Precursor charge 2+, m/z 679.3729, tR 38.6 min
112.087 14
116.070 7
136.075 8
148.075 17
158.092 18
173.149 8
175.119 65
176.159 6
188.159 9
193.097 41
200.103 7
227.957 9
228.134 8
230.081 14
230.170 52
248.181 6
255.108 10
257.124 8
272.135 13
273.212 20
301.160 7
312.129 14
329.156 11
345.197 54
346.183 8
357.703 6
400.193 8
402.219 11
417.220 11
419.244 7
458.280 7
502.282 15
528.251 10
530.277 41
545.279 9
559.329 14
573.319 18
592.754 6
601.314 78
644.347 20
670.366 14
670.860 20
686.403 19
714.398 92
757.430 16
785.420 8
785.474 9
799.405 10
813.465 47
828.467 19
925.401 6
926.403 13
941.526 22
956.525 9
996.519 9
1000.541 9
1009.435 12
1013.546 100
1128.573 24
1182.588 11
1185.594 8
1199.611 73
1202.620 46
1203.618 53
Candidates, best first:
1) [+229.1629]-DGQALVQAGNR | firm, 99%
Elemental formula: C53[13C]4H97N18[15N]O19
Monoisotopic mass: 1356.7313 Da
Precursor mass error: -0.0 ppm
Explained intensity: 64%
Bond coverage: 9 of 10
Protein: Karst, isoform E (kst, A8JNJ6)
Residues: 1509-1519
Protein's organism: Drosophila melanogaster
Observed mass: 1356.731 Da
Marked peaks:
imm. R-NH3	112.087
y1-NH3	158.092
y1	175.119
internal-QA	200.103
internal-VQ	228.134
cleaved tag	230.170
internal-GQA	257.124
y2-NH3	272.135
y3-NH3	329.156
b1	345.197
y3	346.183
y4-NH3	400.193
b2	402.219
y4	417.220
a3	502.282
y5-NH3	528.251
b3	530.277
y5	545.279
a4	573.319
b4	601.314
y6	644.347
prec-H2O^2+	670.366
prec-NH3^2+	670.860
a5	686.403
b5	714.398
y7	757.430
a6	785.474
b6	813.465
y8	828.467
b7	941.526
y9	956.525
y10-NH3	996.519
y10	1013.546

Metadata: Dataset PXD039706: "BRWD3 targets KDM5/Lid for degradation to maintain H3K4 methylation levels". Material from Drosophila melanogaster was analysed. The proteins were cleaved with trypsin. Instrument: Orbitrap Fusion; fragmentation: HCD.